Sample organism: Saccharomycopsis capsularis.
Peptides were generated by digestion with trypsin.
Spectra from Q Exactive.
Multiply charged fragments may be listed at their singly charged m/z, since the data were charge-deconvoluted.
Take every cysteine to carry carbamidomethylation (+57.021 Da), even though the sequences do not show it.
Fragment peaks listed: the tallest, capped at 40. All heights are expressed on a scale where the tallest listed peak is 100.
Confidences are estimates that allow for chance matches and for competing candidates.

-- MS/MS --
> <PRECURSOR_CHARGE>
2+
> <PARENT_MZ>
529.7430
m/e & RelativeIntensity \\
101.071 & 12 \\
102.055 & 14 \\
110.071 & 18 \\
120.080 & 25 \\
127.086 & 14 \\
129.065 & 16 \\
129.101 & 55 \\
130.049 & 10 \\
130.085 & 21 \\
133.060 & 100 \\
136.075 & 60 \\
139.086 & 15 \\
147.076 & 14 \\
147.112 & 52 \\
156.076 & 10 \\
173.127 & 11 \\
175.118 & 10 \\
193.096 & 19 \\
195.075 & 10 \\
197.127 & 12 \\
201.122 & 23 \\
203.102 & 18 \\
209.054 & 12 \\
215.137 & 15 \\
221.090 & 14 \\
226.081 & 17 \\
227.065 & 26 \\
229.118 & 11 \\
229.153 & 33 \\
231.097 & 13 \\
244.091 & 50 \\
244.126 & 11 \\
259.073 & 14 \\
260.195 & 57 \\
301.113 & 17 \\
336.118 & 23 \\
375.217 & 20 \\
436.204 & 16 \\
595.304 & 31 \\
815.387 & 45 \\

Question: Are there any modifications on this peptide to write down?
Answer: No.

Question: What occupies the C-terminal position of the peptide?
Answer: Residue: lysine (K).

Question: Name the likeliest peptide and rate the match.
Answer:
#1 DQGYGYDIK 0.99

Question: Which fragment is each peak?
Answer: 147.11 = y1; 260.20 = y2; 375.22 = y3; 595.30 = y5; 815.39 = y7; 244.09 = b2; 301.11 = b3; 129.10 = y1-H2O; 130.09 = y1-NH3; 226.08 = b2-H2O; 227.07 = b2-NH3; 193.10 = internal GY-CO; 201.12 = internal DI-CO; 221.09 = internal GY; 229.12 = internal DI; 336.12 = internal GYD; 101.07 = Imm-Q; 136.08 = Imm-Y

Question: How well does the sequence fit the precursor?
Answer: That is an error of -0.2 ppm, since the calculated m/z is 529.7431.

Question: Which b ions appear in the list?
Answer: b2 and b3.